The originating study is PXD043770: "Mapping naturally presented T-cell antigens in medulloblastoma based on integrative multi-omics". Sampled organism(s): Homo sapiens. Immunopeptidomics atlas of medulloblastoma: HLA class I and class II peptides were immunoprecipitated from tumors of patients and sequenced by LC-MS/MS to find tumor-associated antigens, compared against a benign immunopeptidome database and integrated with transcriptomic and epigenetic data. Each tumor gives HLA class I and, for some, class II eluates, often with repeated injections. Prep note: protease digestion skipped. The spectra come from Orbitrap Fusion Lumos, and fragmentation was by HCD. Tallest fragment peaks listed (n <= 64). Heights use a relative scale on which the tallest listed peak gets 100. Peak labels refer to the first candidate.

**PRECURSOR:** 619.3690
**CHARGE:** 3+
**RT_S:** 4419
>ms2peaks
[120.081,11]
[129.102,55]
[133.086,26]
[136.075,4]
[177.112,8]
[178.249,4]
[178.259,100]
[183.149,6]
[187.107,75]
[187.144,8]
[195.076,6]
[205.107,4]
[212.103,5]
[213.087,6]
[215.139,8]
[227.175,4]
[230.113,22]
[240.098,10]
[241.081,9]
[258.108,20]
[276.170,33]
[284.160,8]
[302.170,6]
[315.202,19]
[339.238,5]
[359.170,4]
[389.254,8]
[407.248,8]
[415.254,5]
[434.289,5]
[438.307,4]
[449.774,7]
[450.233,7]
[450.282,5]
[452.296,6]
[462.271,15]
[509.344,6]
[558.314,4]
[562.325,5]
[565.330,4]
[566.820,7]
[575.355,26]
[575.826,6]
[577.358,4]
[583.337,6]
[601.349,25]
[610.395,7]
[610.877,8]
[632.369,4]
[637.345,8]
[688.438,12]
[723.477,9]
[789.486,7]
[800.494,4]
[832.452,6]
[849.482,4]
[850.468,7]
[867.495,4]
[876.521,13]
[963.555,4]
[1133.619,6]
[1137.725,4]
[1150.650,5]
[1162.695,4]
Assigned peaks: [(187.11, "y2"), (315.20, "y3"), (462.27, "y4"), (575.36, "y5"), (688.44, "y6"), (789.49, "y7"), (876.52, "y8"), (258.11, "b2"), (867.50, "b8"), (240.10, "b2-H2O"), (241.08, "b2-NH3"), (450.23, "b4-H2O"), (849.48, "b8-H2O"), (850.47, "b8-NH3"), (963.56, "b9-NH3"), (1150.65, "b11-H2O"), (575.83, "b11-H2O^2"), (632.37, "b12-H2O^2"), (230.11, "a2"), (284.16, "internal TLS-H2O"), (302.17, "internal TLS"), (339.24, "internal PIK"), (389.25, "internal LFK"), (415.25, "internal LSTL"), (438.31, "internal PIKV"), (509.34, "internal PIKVA"), (610.40, "internal PIKVAT"), (120.08, "immonium F")]
Peptide call: QEPIKVATLSTLLFKPA (very high, 99%)
Molecular formula: C87H146N20O24; Explained intensity: 44%; Precursor neutral mass: 1855.085 Da